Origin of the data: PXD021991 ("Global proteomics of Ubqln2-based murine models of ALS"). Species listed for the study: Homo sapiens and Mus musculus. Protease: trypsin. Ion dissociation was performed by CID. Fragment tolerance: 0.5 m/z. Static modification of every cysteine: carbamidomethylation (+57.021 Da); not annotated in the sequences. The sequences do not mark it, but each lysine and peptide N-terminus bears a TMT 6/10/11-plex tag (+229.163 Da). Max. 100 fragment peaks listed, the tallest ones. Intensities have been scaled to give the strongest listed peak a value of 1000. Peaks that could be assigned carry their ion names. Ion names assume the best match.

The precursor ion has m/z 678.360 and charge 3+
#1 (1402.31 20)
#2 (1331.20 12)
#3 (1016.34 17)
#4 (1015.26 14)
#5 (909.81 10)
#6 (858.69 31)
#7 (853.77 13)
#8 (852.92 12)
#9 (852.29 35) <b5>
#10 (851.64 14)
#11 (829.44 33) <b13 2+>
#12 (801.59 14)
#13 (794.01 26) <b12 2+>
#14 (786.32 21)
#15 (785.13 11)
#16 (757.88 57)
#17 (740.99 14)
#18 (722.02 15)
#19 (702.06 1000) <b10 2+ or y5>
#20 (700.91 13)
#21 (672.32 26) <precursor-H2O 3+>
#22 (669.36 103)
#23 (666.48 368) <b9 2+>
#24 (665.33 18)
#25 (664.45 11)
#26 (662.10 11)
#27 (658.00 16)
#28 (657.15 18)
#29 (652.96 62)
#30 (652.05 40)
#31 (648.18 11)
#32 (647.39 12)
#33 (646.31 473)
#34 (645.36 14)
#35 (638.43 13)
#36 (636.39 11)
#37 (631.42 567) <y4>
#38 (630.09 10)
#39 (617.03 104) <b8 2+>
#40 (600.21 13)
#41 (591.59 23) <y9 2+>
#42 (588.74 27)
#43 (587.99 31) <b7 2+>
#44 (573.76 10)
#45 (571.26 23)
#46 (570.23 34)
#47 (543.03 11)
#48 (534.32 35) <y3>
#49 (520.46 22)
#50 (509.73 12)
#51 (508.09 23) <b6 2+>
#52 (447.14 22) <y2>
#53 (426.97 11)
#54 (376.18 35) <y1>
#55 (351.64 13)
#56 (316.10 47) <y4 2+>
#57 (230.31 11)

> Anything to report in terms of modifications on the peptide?
None to report.

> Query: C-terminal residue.
Residue: lysine (K).

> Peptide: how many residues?
Number of residues: 14.

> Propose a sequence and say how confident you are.
WHEGLYCGVAPSAK
Chance of being right: 0.99

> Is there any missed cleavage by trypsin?
It has none.

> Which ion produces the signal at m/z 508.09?
Identity of m/z 508.09: b6 2+ - the first 6 residues (WHEGLY), charge 2+.

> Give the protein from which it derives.
Oxysterol-binding protein-related protein 6 (OSBPL6, Q9BZF3, Homo sapiens), residues 797 to 810 (other genes whose proteins hold it: 1).